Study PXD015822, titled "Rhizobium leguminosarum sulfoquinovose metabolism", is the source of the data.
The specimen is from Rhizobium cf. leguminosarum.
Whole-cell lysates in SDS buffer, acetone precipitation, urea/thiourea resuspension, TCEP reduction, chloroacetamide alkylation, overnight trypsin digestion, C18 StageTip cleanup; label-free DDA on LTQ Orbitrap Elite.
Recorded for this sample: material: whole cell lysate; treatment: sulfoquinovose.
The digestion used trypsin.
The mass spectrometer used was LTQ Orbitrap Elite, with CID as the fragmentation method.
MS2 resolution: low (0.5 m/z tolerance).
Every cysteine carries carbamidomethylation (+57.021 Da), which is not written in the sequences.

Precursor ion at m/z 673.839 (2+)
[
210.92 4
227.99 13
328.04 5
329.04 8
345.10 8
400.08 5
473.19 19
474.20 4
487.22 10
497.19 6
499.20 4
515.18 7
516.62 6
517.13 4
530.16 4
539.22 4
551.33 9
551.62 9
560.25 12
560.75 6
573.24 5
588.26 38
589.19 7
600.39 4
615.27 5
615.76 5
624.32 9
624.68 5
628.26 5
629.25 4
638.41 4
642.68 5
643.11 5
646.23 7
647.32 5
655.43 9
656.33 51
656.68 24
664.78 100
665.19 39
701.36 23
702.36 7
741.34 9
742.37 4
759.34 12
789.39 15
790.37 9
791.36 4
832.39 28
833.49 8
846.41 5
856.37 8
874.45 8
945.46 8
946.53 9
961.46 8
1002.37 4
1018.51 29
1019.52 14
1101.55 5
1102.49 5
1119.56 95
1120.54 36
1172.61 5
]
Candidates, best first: {"VQTGEMIDQGLR": 0.99}
Modifications: none; Chemical formula: C55H95N17O20S; Protein match: Bax inhibitor-1/YccA family protein (HLI17_23390, A0A7Y2R8H6); Residues whose order the peaks leave open: G10-L11
Interpreted peaks: precursor-H2O 2+ 664.78; y10 1119.56; y5 588.26; y10 iso1 1120.54; y9 1018.51; y7 832.39; y6 701.36; y4 473.19; y9 iso1 1019.52; b2 227.99; y10 2+ 560.25; b7 759.34; a5 487.22; y10-H2O 2+ 551.33; y11 2+ 624.32; b7-H2O 741.34; y7 iso1 833.49; y3 345.10; b3 329.04; y8 961.46; b8-H2O 856.37; b8 874.45; y5 iso1 589.19; b5 515.18; y6 iso1 702.36; b6 646.23; b5-H2O 497.19; a8 846.41; b6-H2O 628.26; b11 1172.61; y10-H2O 1101.55; y4 iso1 474.20; b9 1002.37